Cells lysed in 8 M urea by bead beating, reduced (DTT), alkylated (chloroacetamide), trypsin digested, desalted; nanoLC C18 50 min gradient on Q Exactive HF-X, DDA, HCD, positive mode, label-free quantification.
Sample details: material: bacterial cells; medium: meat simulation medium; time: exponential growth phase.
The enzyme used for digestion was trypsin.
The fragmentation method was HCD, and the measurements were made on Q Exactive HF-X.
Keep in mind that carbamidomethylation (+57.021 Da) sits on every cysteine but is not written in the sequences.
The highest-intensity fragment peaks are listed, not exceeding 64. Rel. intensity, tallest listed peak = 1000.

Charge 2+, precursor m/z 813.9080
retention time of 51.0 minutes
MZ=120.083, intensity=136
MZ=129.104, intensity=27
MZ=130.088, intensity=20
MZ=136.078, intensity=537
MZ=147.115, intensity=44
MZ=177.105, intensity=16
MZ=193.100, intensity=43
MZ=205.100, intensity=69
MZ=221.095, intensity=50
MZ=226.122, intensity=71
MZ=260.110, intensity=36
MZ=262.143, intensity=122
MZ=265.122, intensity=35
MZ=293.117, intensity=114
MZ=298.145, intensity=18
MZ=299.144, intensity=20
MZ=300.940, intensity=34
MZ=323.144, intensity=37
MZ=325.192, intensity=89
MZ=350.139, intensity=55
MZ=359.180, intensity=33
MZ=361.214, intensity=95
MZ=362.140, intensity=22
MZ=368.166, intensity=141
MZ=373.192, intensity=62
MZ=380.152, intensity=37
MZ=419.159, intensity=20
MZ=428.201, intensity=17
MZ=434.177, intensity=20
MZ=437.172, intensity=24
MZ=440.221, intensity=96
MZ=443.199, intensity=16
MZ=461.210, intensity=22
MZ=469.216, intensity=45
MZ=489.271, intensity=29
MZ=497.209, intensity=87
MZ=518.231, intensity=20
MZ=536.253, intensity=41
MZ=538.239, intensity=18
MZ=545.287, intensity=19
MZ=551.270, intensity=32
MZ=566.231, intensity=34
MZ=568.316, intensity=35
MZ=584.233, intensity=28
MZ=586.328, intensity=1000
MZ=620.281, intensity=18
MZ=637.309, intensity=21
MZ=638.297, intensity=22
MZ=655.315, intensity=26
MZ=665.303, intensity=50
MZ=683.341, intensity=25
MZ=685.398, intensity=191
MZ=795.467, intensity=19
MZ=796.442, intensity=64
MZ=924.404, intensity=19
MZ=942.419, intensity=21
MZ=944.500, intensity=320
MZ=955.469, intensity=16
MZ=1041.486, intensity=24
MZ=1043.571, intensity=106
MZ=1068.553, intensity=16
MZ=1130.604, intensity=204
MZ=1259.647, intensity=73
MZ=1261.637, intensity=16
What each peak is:
y1 +K: 147.115
y2 +D: 262.143
y3 +V: 361.214
y4 +Q: 489.271
y5 +P: 586.328
y6 +V: 685.398
y8 +MQ: 944.500
y9 +V: 1043.571
y10 +S: 1130.604
y11 +E: 1259.647
b2 +FG: 205.100
b3 +Y: 368.166
b4 +E: 497.209
b8: 942.419
b9 +V: 1041.486
y1-H2O: 129.104
y1-NH3: 130.088
y5-H2O: 568.316
b5-H2O: 566.231
b6-H2O: 665.303
b8-H2O: 924.404
a2: 177.105
a4: 469.216
internal GY-CO: 193.100
internal GY: 221.095
internal PQ: 226.122
internal MQ: 260.110
internal YE-CO: 265.122
internal YE: 293.117
internal QVP: 325.192
internal GYE: 350.139
internal VMQ: 359.180
internal YES-H2O: 362.140
internal YES: 380.152
internal GYES: 437.172
internal PQVD: 440.221
Imm-F: 120.083
Imm-Y: 136.078
Best match: FGYESVMQVPQVDK
Probability: 99%
Formula: C73H111N17O23S | Matched intensity: 86% | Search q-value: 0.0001 | Protein match: Large ribosomal subunit protein uL5 (rplE, A0A1D2KUG4) | Species: Brochothrix thermosphacta | Neutral mass: 1625.801 Da